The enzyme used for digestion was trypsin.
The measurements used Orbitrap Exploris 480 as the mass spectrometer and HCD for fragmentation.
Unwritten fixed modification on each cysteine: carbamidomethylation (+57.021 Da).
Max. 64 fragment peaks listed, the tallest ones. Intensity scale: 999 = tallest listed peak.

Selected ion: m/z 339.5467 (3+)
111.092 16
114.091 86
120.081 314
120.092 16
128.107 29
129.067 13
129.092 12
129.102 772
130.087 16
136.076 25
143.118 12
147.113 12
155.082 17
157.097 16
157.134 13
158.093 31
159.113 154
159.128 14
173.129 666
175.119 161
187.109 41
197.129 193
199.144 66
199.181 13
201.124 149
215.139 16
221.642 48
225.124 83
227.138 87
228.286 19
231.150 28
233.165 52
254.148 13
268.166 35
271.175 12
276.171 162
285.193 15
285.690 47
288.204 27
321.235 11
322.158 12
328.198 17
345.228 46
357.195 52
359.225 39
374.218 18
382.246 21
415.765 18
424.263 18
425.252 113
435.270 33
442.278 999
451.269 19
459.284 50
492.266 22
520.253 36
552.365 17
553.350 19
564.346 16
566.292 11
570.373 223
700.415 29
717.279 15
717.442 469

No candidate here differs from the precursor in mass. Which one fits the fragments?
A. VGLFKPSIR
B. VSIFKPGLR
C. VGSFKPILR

B fits best.

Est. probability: 99%
Fragment assignments:
* 120.081 = imm F
* 155.082 = internal PG
* 158.093 = y1-NH3
* 159.113 = a2
* 173.129 = internal SI-CO
* 175.119 = y1
* 187.109 = b2
* 201.124 = internal SI
* 221.642 = y4++
* 268.166 = internal PGL
* 271.175 = y2-NH3
* 276.171 = internal FK
* 285.690 = y5++
* 288.204 = y2
* 328.198 = y3-NH3
* 345.228 = y3
* 359.225 = y6++
* 415.765 = y7++
* 425.252 = y4-NH3
* 442.278 = y4
* 459.284 = y8++
* 553.350 = y5-NH3
* 570.373 = y5
* 700.415 = y6-NH3
* 717.442 = y6